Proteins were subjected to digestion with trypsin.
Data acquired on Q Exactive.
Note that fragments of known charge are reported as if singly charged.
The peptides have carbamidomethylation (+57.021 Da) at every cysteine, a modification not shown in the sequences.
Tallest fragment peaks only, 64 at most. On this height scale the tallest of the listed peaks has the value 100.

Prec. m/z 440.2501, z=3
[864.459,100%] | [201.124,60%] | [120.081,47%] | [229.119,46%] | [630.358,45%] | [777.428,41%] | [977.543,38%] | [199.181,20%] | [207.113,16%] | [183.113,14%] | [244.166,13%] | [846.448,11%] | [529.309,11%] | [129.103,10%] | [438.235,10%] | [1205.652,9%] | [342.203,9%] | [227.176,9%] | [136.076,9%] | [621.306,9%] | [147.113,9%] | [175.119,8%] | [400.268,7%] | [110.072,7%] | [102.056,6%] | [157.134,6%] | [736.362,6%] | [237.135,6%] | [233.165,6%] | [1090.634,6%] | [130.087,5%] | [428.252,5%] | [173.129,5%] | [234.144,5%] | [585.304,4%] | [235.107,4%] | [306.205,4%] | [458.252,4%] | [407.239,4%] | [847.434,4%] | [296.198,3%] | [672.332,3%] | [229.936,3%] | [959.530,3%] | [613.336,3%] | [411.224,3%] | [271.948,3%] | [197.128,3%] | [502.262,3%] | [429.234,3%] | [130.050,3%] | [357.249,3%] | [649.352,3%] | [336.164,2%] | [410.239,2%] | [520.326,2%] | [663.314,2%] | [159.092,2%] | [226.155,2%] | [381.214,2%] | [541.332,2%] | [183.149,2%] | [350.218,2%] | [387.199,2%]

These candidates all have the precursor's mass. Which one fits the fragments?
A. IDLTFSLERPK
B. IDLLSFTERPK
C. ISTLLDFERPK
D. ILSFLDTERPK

B; IDLLSFTERPK.

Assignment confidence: confident, 99%
Assignments: 147.11 = y1, 244.17 = y2, 400.27 = y3, 529.31 = y4, 630.36 = y5, 777.43 = y6, 864.46 = y7, 977.54 = y8, 1090.63 = y9, 1205.65 = y10, 229.12 = b2, 342.20 = b3, 129.10 = y1-18, 130.09 = y1-17, 226.16 = y2-18, 613.34 = y5-17, 846.45 = y7-18, 847.43 = y7-17, 959.53 = y8-18, 201.12 = a2, 199.18 = internal LL-28, 207.11 = internal SF-28, 227.18 = internal LL, 235.11 = internal SF, 387.20 = internal TER, 429.23 = internal DLLS, 102.06 = imm E, 120.08 = imm F